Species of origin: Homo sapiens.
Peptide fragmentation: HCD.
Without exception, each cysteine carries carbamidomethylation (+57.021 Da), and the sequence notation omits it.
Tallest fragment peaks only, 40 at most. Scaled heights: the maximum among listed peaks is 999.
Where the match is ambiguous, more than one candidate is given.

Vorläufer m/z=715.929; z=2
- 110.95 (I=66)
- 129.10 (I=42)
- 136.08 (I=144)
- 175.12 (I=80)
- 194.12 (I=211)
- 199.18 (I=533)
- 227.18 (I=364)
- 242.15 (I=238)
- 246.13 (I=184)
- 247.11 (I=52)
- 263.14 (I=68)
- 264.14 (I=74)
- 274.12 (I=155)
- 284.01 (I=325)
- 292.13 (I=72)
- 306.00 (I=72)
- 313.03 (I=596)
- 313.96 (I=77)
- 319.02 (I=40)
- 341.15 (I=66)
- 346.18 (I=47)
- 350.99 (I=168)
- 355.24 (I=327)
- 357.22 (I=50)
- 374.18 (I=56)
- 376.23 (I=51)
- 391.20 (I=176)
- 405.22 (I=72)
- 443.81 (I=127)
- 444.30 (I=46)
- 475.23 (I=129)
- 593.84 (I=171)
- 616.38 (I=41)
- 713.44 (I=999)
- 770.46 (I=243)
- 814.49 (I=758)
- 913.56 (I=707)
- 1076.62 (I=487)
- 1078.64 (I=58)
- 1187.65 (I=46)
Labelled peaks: y_1 at 175.12 | y_4 at 444.30 | y_6 at 616.38 | y_7 at 713.44 | y_7++ at 357.22 | y_8 at 814.49 | y_9 at 913.56 | y_10 at 1076.62 | b_2 at 227.18 | b_3 at 355.24 | y_11-NH3 at 1187.65 | y_11-H2O++ at 593.84 | a_2 at 199.18 | int LQ at 242.15 | int YV at 263.14 | int QY-CO at 264.14 | int QY at 292.13 | int QYV at 391.20 | int LQY at 405.22 | Y immonium at 136.08
Candidate: ILQYVTPTAVGIR (prob. 0.99)
Modifications: none
Backbone bonds with an ion: 8 of 12
Protein match: XK-related protein 6 (XKR6, Q5GH73)
Location: 612-624
Taxon: Homo sapiens